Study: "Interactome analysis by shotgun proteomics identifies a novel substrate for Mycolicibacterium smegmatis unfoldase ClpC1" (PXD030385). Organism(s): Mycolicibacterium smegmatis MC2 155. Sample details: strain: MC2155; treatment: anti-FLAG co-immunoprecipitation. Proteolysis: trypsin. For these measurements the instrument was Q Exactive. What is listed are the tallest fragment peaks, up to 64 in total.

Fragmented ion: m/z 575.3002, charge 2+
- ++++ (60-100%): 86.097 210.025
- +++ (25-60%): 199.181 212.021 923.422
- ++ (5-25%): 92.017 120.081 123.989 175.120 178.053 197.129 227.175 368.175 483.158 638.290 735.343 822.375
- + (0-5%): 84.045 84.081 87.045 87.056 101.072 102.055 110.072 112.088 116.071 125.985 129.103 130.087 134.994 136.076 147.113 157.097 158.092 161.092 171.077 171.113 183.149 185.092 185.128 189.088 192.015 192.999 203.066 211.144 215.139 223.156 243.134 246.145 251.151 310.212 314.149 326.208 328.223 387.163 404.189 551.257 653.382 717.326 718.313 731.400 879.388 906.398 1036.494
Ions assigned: 175.12 (y1) | 404.19 (y4) | 551.26 (y5) | 638.29 (y6) | 735.34 (y7) | 368.18 (y7++) | 822.38 (y8) | 923.42 (y9) | 227.18 (b2) | 328.22 (b3) | 158.09 (y1-NH3) | 387.16 (y4-NH3) | 717.33 (y7-H2O) | 718.31 (y7-NH3) | 906.40 (y9-NH3) | 310.21 (b3-H2O) | 199.18 (a2) | 157.10 (int. SP-CO) | 161.09 (int. TS-CO) | 171.08 (int. TS-H2O) | 185.09 (int. SP) | 189.09 (int. TS) | 197.13 (int. IT-H2O) | 215.14 (int. IT) | 86.10 (Imm-L/I) | 112.09 (Imm-R-NH3) | 120.08 (Imm-F)
Matches:
1. IITSPSFGGDR, 0.99
Modified residues: none | Chemical formula: C50H80N14O17 | Precursor mass error: +2.8 ppm | Cleavages seen: 7 of 10 | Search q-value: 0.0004 | Taxon: Mycolicibacterium smegmatis